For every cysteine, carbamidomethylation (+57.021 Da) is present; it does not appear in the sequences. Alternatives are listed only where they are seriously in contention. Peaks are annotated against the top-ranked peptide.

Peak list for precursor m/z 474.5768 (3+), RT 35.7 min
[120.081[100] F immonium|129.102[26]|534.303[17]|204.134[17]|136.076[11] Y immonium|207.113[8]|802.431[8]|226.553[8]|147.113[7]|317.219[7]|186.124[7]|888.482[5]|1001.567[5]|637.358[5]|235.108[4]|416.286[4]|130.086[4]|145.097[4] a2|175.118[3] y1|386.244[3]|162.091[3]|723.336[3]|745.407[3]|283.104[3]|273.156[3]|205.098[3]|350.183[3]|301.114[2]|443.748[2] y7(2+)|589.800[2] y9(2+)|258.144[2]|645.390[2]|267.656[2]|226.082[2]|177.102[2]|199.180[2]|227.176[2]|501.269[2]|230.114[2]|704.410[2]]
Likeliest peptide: ATAYEHAKDFLR
P(correct): 0.90
Mods: none
Formula: C64H96N18O19
Monoisotopic mass: 1420.7099 Da
Precursor error: -0.9 ppm
Bond coverage: 3 of 11
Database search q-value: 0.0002
Protein match: Glycoside hydrolase (Ferpe_1204, H9UCP9)
Order taken from the database: A1-A3, Y4-E5, H6-L11
Probable co-eluting peptide: FSGKLDQTQVIGK, 3+, precursor 474.26. Ions: y1 147.11, y2 204.13, b2 235.11, y3 317.22, y4 416.29, y6 645.39, y8 888.48, y9 1001.57

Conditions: Sampled organism(s): Fervidobacterium pennivorans DSM 9078. Conditions of this sample: strain: DSM 9078; genome: CP003260. The sample was digested using trypsin. Instrument: Orbitrap Exploris 480.